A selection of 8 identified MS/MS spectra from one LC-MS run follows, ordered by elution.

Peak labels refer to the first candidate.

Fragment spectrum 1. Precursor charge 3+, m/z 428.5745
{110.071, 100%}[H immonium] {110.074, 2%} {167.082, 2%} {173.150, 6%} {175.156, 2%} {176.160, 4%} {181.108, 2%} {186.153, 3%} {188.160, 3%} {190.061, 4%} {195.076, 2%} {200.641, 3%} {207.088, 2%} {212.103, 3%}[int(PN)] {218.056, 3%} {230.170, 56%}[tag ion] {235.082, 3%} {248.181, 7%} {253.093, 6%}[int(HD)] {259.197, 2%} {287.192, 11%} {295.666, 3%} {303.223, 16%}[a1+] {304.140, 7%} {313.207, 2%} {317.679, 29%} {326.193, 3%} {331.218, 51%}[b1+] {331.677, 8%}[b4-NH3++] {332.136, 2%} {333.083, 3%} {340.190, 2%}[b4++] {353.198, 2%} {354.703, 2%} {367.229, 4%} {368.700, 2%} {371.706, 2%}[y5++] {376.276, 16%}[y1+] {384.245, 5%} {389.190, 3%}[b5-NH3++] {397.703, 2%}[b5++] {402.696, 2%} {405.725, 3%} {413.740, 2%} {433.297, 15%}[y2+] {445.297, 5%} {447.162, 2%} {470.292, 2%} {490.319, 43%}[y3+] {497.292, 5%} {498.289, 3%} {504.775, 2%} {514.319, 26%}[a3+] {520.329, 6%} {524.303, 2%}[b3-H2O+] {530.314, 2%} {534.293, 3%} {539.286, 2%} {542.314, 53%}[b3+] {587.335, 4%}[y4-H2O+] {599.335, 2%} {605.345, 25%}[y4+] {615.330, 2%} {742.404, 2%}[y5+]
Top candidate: [TMT6plex]-TPNHDGGK[TMT6plex]
Chance of being right: 0.99
Mods: a TMT 6/10/11-plex tag on the N-terminus and a TMT 6/10/11-plex tag on K8
Molecular formula: C49[13C]8H92N14[15N]2O17
From protein: Neural cell adhesion molecule 1 (Ncam1, P13595)
Taxon: Mus musculus
Neutral mass: 1282.702 Da

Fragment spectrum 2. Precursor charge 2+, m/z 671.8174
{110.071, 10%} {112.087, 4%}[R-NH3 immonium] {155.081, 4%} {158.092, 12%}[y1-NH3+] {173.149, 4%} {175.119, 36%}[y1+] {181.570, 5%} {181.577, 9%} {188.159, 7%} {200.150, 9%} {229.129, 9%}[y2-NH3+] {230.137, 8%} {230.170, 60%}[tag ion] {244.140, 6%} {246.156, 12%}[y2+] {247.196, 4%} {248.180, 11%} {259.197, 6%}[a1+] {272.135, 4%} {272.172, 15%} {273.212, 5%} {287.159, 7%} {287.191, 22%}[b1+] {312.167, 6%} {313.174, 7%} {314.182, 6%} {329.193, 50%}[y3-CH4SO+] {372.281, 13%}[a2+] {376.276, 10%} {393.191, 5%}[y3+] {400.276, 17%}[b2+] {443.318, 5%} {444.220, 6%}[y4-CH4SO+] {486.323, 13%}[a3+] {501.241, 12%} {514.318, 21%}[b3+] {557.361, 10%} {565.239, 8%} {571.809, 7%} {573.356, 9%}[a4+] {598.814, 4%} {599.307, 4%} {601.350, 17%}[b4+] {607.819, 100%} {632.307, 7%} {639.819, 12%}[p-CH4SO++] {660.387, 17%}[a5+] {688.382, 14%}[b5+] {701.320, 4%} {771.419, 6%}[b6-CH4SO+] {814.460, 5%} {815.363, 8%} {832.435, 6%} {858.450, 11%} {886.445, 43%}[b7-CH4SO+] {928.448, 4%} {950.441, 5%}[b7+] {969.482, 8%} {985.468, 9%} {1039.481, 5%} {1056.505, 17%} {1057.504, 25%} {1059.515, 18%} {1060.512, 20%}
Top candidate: [TMT6plex]-GLNSSM[Oxidation]DM[Oxidation]AR
Chance of being right: 0.99
Mods: a TMT 6/10/11-plex tag on the N-terminus, oxidation on M6 and oxidation on M8
Molecular formula: C49[13C]4H92N15[15N]O20S2
From protein: Ras/Rap GTPase-activating protein SynGAP (Syngap1, F6SEU4)
Taxon: Mus musculus
Neutral mass: 1341.620 Da

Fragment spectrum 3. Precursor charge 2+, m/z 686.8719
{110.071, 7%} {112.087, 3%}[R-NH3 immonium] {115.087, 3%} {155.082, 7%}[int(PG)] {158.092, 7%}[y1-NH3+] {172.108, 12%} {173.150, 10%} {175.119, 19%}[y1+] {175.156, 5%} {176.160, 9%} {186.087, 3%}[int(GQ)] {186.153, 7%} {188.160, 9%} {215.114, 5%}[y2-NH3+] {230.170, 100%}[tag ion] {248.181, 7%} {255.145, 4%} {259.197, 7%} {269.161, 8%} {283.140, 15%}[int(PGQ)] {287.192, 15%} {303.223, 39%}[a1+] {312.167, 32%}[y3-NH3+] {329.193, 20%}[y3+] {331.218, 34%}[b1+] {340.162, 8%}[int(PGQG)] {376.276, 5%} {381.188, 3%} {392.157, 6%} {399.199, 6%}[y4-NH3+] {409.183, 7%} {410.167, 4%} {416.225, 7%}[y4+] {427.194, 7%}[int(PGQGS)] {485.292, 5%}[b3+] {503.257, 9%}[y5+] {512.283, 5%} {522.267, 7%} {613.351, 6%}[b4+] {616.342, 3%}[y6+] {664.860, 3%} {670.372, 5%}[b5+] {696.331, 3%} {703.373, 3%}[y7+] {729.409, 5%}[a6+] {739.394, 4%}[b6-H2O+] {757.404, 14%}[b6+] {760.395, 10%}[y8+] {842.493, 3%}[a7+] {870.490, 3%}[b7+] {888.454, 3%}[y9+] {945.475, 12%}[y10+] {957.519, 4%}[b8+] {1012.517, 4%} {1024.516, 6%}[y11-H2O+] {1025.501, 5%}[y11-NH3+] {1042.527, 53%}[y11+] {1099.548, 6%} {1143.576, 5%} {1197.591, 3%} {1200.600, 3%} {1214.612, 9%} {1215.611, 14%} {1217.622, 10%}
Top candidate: [TMT6plex]-TPGQGSISSPGR
Chance of being right: 0.99
Mods: a TMT 6/10/11-plex tag on the N-terminus
Molecular formula: C54[13C]4H98N17[15N]O20
From protein: Proline rich 36 (Prr36, E9PV26)
Taxon: Mus musculus
Neutral mass: 1371.729 Da

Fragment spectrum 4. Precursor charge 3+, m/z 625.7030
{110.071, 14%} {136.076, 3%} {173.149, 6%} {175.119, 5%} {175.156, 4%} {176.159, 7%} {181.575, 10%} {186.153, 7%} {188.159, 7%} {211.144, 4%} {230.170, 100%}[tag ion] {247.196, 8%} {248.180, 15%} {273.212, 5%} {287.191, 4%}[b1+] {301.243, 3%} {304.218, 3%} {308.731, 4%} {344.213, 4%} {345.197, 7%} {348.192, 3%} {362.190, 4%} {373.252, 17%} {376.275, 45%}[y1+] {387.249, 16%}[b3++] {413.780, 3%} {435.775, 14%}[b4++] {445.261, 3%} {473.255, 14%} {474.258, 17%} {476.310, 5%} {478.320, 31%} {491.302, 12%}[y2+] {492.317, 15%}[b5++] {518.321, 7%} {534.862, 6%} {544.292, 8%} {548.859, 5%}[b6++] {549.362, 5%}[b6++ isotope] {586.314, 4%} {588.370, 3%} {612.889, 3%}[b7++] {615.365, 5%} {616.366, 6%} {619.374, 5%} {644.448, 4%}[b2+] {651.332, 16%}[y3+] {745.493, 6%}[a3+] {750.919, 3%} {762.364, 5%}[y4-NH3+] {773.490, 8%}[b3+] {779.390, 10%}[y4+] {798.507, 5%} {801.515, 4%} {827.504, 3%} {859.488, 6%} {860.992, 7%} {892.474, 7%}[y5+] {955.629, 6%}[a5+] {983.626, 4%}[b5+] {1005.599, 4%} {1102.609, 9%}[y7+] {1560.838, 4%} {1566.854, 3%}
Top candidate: [TMT6plex]-GK[TMT6plex]EPLLQC[Carbamidomethyl]DK[TMT6plex]
Chance of being right: 0.99
Mods: a TMT 6/10/11-plex tag on the N-terminus, a TMT 6/10/11-plex tag on K2, carbamidomethylation on C8 and a TMT 6/10/11-plex tag on K10
Molecular formula: C74[13C]12H146N17[15N]3O23S
From protein: Voltage-dependent calcium channel subunit alpha-2/delta-3 (Cacna2d3, Q9Z1L5)
Taxon: Mus musculus
Neutral mass: 1874.087 Da

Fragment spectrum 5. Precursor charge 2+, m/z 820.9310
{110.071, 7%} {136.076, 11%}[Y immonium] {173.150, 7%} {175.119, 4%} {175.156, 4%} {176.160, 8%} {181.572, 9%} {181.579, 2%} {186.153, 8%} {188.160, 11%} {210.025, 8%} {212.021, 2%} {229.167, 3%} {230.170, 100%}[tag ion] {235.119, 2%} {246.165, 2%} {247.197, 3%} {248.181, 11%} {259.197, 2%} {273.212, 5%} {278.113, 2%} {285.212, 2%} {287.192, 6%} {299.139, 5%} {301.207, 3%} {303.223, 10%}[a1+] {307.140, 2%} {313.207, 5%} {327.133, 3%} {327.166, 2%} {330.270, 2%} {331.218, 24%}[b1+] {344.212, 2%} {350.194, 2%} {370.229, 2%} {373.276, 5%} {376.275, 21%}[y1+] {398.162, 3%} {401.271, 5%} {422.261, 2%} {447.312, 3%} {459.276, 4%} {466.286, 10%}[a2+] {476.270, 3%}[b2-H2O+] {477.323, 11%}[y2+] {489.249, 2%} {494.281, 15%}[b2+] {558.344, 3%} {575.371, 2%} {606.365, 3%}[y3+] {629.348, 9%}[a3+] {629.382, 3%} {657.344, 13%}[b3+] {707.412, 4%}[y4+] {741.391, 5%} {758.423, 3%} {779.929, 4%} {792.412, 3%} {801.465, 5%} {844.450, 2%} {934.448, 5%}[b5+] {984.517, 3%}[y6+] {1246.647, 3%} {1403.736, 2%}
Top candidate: [TMT6plex]-TYYYNTETK[TMT6plex]
Chance of being right: 0.99
Mods: a TMT 6/10/11-plex tag on the N-terminus and a TMT 6/10/11-plex tag on K9
Molecular formula: C70[13C]8H115N13[15N]2O23
From protein: Pre-mRNA-processing factor 40 homolog A (Prpf40a, Q9R1C7)
Taxon: Mus musculus
Neutral mass: 1639.847 Da

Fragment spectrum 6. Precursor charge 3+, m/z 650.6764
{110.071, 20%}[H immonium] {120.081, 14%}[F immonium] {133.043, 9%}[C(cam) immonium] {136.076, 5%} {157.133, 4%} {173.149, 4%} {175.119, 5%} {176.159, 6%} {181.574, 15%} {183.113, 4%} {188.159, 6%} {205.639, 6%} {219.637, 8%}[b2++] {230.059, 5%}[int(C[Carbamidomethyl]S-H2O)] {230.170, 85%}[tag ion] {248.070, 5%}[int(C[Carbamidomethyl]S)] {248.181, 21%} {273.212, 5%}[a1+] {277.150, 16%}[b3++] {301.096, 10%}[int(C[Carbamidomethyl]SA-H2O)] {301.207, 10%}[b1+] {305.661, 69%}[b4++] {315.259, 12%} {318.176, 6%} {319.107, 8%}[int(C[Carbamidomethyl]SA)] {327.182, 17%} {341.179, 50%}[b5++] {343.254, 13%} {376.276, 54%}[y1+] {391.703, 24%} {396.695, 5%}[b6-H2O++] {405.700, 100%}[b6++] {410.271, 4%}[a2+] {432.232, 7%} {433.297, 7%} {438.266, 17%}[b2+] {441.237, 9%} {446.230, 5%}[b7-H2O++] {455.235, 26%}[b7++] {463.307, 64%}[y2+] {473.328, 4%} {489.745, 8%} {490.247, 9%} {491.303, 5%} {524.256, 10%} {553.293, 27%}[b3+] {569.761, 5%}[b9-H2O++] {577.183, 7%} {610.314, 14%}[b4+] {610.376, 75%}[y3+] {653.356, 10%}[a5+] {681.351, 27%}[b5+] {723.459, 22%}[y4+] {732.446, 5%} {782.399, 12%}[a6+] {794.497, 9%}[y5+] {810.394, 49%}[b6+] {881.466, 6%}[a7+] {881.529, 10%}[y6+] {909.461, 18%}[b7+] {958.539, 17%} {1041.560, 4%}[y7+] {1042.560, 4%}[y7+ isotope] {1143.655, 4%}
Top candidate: [TMT6plex]-AHDGAEVC[Carbamidomethyl]SAIFSK[TMT6plex]
Chance of being right: 0.99
Mods: a TMT 6/10/11-plex tag on the N-terminus, carbamidomethylation on C8 and a TMT 6/10/11-plex tag on K14
Molecular formula: C79[13C]8H138N20[15N]2O26S
From protein: Cleavage stimulation factor subunit 1 (Cstf1, Q99LC2)
Taxon: Mus musculus
Neutral mass: 1949.007 Da

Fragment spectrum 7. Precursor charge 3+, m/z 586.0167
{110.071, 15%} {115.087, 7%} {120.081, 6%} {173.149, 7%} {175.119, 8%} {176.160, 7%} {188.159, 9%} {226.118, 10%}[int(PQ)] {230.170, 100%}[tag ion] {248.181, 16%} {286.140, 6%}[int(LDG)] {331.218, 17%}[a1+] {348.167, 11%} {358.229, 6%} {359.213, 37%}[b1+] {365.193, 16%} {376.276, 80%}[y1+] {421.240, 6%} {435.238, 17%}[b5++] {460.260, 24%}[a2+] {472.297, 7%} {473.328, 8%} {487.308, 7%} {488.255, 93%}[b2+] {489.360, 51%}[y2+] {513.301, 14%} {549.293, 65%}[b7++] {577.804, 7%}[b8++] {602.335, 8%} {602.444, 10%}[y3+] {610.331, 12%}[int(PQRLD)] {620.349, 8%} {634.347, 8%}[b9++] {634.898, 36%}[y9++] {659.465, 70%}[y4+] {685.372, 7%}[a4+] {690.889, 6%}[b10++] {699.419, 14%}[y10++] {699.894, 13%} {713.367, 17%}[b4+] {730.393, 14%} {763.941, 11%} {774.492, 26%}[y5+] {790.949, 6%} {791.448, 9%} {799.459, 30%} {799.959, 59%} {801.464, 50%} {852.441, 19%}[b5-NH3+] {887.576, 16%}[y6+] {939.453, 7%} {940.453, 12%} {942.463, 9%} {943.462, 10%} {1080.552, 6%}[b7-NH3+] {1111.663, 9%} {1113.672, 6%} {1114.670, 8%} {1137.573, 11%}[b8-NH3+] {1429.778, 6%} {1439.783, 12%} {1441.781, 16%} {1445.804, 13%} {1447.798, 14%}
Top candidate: [TMT6plex]-EEPQRLDGLLK[TMT6plex]
Chance of being right: 0.99
Mods: a TMT 6/10/11-plex tag on the N-terminus and a TMT 6/10/11-plex tag on K11
Molecular formula: C72[13C]8H136N18[15N]2O23
From protein: SRC kinase signaling inhibitor 1 (Srcin1, Q9QWI6)
Taxon: Mus musculus
Neutral mass: 1755.028 Da

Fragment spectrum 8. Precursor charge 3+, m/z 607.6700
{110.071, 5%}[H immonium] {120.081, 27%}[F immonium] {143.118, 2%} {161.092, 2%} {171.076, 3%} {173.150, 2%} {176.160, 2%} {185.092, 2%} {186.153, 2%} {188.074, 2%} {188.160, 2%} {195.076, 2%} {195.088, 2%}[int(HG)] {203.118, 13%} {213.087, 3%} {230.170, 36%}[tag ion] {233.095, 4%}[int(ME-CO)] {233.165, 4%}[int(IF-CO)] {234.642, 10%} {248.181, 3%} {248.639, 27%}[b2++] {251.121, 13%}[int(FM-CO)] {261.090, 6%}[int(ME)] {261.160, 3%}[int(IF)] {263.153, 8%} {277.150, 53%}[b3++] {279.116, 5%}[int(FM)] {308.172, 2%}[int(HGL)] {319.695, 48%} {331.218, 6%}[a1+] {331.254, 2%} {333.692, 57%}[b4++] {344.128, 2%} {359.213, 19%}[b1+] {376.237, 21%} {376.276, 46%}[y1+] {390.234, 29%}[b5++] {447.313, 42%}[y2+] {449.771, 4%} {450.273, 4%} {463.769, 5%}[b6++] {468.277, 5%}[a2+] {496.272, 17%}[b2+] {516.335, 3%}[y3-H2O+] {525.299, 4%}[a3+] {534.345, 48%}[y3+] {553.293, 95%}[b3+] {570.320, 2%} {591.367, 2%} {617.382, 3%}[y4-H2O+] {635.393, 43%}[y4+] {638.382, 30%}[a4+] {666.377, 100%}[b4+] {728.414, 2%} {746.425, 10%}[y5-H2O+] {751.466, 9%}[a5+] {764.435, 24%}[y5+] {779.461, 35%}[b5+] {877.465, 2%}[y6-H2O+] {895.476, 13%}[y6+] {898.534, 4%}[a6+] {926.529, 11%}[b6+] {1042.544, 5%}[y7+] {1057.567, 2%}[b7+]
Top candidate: [TMT6plex]-EHGLIFMETSAK[TMT6plex]
Chance of being right: 0.99
Mods: a TMT 6/10/11-plex tag on the N-terminus and a TMT 6/10/11-plex tag on K12
Molecular formula: C76[13C]8H135N17[15N]2O23S
Neutral mass: 1819.988 Da

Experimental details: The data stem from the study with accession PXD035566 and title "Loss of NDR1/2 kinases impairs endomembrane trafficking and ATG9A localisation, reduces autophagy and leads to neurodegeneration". Species: Mus musculus. Hippocampus lysis, trypsin digestion, TMT 10-plex labelling, pooling, C18 cleanup, sequential TiO2/Fe-NTA phosphoenrichment (flow-through for total proteome), high-pH reversed-phase fractionation; DDA on Orbitrap Eclipse with HCD MS2 or SPS MS3. The sample: strain: C57BL/6J background; material: hippocampus; time: postnatal day 20; extract: total proteome (phospho-enrichment flow-through), high-pH reversed-phase fraction; tmt mix: 5 control and 5 Ndr1/2 double knockout hippocampi; fraction: high-pH fraction 4. The proteins had been digested by trypsin. Instrument: Orbitrap Eclipse; fragmentation: HCD.